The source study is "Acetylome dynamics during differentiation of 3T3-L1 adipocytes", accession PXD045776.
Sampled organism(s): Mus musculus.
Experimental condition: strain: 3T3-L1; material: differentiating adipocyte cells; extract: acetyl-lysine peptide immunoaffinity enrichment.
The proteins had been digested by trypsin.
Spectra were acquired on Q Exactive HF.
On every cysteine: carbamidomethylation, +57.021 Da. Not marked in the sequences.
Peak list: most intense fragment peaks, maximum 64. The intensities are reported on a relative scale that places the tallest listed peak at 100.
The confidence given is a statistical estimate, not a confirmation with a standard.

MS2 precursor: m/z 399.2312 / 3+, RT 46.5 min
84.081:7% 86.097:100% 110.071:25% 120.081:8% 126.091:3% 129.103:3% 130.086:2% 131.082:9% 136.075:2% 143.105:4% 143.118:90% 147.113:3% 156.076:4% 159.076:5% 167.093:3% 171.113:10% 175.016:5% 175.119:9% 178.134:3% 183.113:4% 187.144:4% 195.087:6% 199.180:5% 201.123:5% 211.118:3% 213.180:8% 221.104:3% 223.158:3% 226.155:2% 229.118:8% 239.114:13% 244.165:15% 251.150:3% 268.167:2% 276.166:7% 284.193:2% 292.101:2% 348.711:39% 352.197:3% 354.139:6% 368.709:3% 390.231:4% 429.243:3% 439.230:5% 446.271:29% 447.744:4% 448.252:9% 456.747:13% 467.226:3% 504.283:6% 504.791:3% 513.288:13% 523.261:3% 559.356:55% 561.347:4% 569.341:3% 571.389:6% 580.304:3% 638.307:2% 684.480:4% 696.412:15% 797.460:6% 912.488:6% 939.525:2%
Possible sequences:
1) GLLDTHLK[+42.0106]TR 0.99
Modified residues: acetylation on K8 | Molecular formula: C52H90N16O16 | Theoretical neutral mass: 1194.6721 Da | Intensity explained: 75% | Cleavages seen: 8 of 9 | Protein's organism: Mus musculus | Termini: one end was not made by the enzyme | Order not fixed by the main ion series: G1-L2
Assignments: 86.10 = immonium L/I, 110.07 = immonium H, 126.09 = immonium K(ac)-NH3, 143.12 = a_2+, 171.11 = b_2+, 175.12 = y_1+, 201.12 = int(LD-CO), 211.12 = int(TH-CO), 221.10 = int(TH-H2O), 229.12 = int(LD), 239.11 = int(TH), 251.15 = int(HL), 276.17 = y_2+, 284.19 = b_3+, 348.71 = y_5++, 352.20 = int(THL), 354.14 = int(DTH), 390.23 = y_6-H2O++, 429.24 = y_3-NH3+, 446.27 = y_3+, 447.74 = y_7-H2O++, 456.75 = y_7++, 467.23 = int(LDTH), 504.28 = y_8-H2O++, 513.29 = y_8++, 559.36 = y_4+, 696.41 = y_5+, 797.46 = y_6+, 912.49 = y_7+